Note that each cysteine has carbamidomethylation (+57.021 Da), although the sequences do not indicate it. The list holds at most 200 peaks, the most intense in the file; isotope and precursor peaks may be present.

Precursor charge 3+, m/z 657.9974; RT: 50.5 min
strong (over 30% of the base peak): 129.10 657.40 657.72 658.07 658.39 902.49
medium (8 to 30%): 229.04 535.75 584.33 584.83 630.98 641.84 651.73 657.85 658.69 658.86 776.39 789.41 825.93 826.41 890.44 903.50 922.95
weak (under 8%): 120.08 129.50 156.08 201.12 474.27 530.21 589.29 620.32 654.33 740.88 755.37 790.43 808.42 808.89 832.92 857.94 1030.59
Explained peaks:
* 474.27 = y4
* 589.29 = y5
* 789.41 = y7
* 902.49 = y8
* 1030.59 = y9
* 584.33 = y10^2+
* 641.84 = y11^2+
* 857.94 = y15^2+
* 535.75 = b9^2+
* 825.93 = y15-64^2+
* 890.44 = b16-18^2+
* 584.83 = y10^2+ M+1
* 903.50 = y8 M+1
Sequence: KEVAM[Oxidation]DDHKLSLDELGR
Probability: 0.99
Modifications: oxidation on M5; Elemental formula: C82H138N24O30S; Calculated mass: 1970.9731 Da; Precursor mass error: -1.4 ppm; Explained intensity: 24%; Backbone bonds with an ion: 8 of 16; Protein match: Sodium/potassium-transporting ATPase subunit alpha-2 (ATP1A2, P50993); Location: 35-51; Taxon: Homo sapiens; Precursor neutral mass: 1970.970 Da

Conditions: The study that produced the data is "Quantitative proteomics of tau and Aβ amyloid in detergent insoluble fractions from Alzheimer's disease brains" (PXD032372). This sample is of Homo sapiens origin. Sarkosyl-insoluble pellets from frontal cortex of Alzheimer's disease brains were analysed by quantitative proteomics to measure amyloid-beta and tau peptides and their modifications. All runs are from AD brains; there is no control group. Sample conditions: material: frontal cortex; clinical group: Alzheimer's disease. The protease here was Lys-N. Note that the data were acquired on Orbitrap Eclipse with HCD fragmentation.